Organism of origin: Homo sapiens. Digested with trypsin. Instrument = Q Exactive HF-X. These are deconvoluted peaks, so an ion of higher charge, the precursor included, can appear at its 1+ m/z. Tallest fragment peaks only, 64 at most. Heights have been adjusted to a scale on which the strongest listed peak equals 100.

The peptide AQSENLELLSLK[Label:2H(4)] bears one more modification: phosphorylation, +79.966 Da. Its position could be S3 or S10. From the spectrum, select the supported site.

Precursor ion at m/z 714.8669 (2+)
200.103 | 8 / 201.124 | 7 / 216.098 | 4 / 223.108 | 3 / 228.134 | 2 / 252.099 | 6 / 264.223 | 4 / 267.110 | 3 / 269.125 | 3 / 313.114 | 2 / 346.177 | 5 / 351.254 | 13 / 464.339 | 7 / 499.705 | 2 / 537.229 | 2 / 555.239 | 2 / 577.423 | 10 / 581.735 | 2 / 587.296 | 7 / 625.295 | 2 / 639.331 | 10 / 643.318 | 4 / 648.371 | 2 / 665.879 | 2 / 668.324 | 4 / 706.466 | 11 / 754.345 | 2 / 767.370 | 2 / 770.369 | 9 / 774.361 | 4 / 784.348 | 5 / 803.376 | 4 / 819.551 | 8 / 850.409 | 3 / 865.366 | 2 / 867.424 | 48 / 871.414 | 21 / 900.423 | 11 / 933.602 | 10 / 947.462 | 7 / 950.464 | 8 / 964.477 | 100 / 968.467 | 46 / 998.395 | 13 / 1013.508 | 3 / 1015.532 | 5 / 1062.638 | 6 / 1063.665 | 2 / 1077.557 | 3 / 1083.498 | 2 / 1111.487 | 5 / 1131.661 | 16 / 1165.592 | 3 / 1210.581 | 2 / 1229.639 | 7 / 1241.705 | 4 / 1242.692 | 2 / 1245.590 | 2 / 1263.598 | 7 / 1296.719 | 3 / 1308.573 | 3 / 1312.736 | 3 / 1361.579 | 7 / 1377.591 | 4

ion(s): y3 at 351.254, y6 at 706.466 and y8 at 933.602 | fits: S3 | does not fit: S10. The modification resides on S3; written in full, AQS[Phospho]ENLELLSLK[Label:2H(4)].

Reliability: confident
Annotated peaks: 264.223: y2, 351.254: y3, 464.339: y4, 577.423: y5, 706.466: y6, 819.551: y7, 933.602: y8, 1062.638: y9, 1229.639: y10, 200.103: b2, 1131.661: y10-H3PO4, 269.125: b3-H3PO4, 625.295: b6-H3PO4, 754.345: b7-H3PO4, 867.424: b8-H3PO4, 665.879: p-H3PO4 2+